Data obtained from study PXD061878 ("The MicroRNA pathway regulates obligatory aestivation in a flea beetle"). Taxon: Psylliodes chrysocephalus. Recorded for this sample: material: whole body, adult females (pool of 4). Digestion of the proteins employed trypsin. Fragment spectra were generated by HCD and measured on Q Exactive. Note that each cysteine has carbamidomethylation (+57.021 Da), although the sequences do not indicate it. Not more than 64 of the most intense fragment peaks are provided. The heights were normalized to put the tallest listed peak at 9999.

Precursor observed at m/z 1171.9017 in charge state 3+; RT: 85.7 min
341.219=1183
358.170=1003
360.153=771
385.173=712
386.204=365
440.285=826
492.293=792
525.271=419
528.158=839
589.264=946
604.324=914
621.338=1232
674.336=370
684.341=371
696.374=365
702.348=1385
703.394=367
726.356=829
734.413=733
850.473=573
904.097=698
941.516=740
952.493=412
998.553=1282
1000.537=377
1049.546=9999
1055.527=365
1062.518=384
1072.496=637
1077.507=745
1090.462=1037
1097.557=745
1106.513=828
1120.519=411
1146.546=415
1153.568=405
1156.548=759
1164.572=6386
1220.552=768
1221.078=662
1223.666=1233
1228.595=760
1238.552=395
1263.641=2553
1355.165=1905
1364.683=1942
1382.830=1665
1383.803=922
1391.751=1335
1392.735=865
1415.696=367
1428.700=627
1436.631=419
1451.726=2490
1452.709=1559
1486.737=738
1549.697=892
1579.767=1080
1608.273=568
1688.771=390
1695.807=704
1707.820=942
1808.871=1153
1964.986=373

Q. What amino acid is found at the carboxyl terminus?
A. R (arginine).

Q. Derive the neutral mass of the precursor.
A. In daltons, 3512.683, from (m/z − 1.00728) × 3.

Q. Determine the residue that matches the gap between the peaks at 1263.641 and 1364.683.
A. Difference 101.042, in line with threonine (T) (residue mass 101.048).

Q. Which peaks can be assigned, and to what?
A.
* 358.170 = int TGAQ
* 385.173 = int PSEA
* 492.293 = y4
* 525.271 = y9(2+)
* 589.264 = b6
* 621.338 = y5
* 674.336 = y12-NH3(2+)
* 684.341 = b7-H2O
* 702.348 = b7
* 726.356 = y13(2+)
* 734.413 = y6
* 952.493 = y8
* 1049.546 = y9
* 1077.507 = b10
* 1146.546 = y10-H2O
* 1164.572 = y10
* 1263.641 = y11
* 1364.683 = y12
* 1436.631 = b13
* 1451.726 = y13
* 1549.697 = b14
* 1579.767 = y14
* 1688.771 = b16-NH3
* 1707.820 = y16
* 1808.871 = y17
* 1964.986 = y19

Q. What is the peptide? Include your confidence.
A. GFPSEAINNFCAQLGVTGAQSTVDPSMLEAFVR - secure

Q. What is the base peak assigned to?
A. m/z 1049.546 corresponds to y9, i.e. the last 9 residues (PSMLEAFVR), charge 1+.

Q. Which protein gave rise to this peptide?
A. glutamine--tRNA ligase (PSYICH_LOCUS13446, A0A9P0D3Q3), residues 525 to 557.

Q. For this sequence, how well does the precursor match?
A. The calculated value is m/z 1171.8974, and the resulting error is +3.6 ppm.